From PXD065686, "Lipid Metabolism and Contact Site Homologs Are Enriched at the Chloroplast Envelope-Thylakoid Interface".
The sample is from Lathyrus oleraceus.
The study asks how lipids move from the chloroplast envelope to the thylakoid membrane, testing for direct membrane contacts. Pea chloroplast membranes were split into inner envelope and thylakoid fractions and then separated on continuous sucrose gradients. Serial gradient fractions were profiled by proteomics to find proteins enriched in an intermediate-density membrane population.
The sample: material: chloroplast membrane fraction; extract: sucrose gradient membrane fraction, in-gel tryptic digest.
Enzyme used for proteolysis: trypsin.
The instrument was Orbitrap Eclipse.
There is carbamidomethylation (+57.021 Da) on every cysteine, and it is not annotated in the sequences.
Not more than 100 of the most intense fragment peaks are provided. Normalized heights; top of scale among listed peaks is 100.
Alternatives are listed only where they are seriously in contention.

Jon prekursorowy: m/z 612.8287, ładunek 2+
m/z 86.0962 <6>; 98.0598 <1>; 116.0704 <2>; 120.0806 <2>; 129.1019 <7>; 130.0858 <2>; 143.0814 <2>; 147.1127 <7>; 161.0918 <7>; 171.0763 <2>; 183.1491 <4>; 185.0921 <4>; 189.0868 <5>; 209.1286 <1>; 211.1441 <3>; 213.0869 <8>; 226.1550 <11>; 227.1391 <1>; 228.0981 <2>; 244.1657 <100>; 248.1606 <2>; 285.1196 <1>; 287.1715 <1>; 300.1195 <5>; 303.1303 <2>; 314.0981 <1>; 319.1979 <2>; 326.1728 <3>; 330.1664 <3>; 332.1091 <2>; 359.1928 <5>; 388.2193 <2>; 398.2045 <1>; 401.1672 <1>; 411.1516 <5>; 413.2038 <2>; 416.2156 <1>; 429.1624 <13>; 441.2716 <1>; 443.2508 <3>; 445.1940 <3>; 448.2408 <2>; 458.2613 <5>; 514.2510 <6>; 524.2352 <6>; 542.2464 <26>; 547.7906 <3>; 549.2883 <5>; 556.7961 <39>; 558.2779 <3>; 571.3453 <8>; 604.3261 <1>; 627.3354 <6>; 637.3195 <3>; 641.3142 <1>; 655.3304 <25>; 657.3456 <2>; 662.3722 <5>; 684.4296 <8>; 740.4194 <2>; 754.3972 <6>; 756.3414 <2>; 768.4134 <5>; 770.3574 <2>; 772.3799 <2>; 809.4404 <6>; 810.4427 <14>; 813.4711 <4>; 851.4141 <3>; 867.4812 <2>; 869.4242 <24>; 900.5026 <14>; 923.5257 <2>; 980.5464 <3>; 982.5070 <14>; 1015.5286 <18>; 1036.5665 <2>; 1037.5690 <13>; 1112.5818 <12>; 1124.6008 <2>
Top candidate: TSGGLFLTEATK
P(correct): 0.90
PTMs: none
Formula: C54H89N13O19
Calculated monoisotopic mass: 1223.6398 Da
Matched intensity: 13%
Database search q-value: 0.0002
Protein: 20 kDa chaperonin, chloroplastic (KIW84_013778, A0A9D5GY82)
Protein positions: 179-190
Species: Pisum sativum
Residues the ladder does not order: T1-S2
What each peak is: 161.0918: a2; 129.1019: y1-H2O; 147.1127: y1; 809.4404: y7; 86.0962: Imm-L/I; 662.3722: y6; 549.2883: y5; 189.0868: b2; 228.0981: b3-H2O; 319.1979: y3; 130.0858: y1-NH3; 303.1303: b4; 248.1606: y2; 1036.5665: y10; 120.0806: Imm-F; 448.2408: y4; 388.2193: a5; 171.0763: b2-H2O; 398.2045: b5-H2O; 285.1196: b4-H2O; 416.2156: b5
Likely also present: IPDSEIIVDPK/2 at m/z 613.34, with 211.1441: b2; 244.1657: y2; 326.1728: b3; 359.1928: y3; 413.2038: b4; 458.2613: y4; 542.2464: b5; 571.3453: y5; 655.3304: b6; 684.4296: y6; 768.4134: b7; 813.4711: y7; 867.4812: b8; 900.5026: y8; 982.5070: b9; 1015.5286: y9; 1112.5818: y10